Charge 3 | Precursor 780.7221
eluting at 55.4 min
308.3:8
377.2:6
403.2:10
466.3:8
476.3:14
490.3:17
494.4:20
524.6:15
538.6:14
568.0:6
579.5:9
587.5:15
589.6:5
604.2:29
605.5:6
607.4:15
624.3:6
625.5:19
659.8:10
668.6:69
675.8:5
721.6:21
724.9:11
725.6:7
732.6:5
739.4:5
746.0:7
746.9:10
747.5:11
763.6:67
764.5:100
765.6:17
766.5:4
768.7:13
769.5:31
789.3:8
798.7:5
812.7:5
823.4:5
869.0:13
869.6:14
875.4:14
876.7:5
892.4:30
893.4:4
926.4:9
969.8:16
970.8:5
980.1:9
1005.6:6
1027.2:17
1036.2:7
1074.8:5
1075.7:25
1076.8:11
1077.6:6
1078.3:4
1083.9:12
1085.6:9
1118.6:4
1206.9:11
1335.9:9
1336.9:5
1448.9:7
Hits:
- VAVLNSLHQLMELQC[Carbamidomethyl]NSNNR (99%)
Monoisotopic mass: 2339.1474 Da
Intensity explained: 53%
Bonds covered: 11 of 19
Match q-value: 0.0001
From protein: Uncharacterized protein (Tb10.389.1520, Q389C1)
Organism: Trypanosoma brucei
Observed mass: 2339.144 Da
Assigned peaks: {"403.2": "y3", "490.3": "y4", "538.6": "b10(2+)", "568.0": "y9(2+)", "604.2": "y5", "624.3": "y10-18(2+)", "668.6": "b12(2+)", "724.9": "b13(2+)", "764.5": "y6", "765.6": "y6 iso1", "789.3": "b14(2+)", "869.0": "b15(2+)", "875.4": "y7-17", "892.4": "y7", "893.4": "y7 iso1", "926.4": "b16(2+)", "969.8": "b17(2+)", "1005.6": "y8", "1036.2": "y17(2+)", "1075.7": "b10", "1076.8": "b10 iso1", "1083.9": "b19(2+)", "1085.6": "y18(2+)", "1206.9": "b11", "1335.9": "b12", "1336.9": "b12 iso1", "1448.9": "b13"}

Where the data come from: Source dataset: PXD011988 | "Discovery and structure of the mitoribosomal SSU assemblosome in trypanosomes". Sampled organism(s): Trypanosoma brucei brucei TREU927. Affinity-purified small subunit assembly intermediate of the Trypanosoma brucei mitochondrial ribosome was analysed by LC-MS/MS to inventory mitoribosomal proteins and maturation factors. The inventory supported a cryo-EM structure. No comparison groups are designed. The sample: strain: TREU927; material: affinity-purified mitoribosomal small subunit assembly intermediate. The protein sample was treated with trypsin for digestion. MS used: LTQ Orbitrap Elite. MS2 resolution: low (0.5 m/z tolerance).